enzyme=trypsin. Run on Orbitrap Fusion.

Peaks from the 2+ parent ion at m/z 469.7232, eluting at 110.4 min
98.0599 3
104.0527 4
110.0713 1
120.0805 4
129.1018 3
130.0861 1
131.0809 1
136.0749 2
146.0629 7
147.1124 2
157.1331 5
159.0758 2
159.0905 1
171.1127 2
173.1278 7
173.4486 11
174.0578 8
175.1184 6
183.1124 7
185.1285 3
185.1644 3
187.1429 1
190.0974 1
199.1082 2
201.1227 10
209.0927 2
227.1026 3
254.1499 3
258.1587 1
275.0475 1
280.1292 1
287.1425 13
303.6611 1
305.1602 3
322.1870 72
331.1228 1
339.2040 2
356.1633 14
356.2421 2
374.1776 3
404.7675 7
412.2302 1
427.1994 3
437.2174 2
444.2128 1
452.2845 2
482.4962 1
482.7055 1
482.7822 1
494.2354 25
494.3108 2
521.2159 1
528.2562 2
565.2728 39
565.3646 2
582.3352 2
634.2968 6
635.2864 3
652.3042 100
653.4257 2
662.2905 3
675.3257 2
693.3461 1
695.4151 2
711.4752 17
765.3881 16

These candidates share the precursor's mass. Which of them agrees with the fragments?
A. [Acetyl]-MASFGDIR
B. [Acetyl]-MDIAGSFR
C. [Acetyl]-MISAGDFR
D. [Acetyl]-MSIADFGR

Best fit: C

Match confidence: 99%
Peak labels: 175.1184 [y1] | 322.1870 [y2] | 437.2174 [y3] | 494.2354 [y4] | 565.2728 [y5] | 652.3042 [y6] | 765.3881 [y7] | 174.0578 [b1] | 287.1425 [b2] | 374.1776 [b3] | 305.1602 [y2-NH3] | 634.2968 [y6-H2O] | 356.1633 [b3-H2O] | 427.1994 [b4-H2O] | 146.0629 [a1] | 131.0809 [internal SA-CO] | 159.0758 [internal SA] | 173.1278 [internal IS-CO] | 183.1124 [internal IS-H2O] | 201.1227 [internal IS] | 331.1228 [internal SAGD] | 104.0527 [imm M] | 120.0805 [imm F]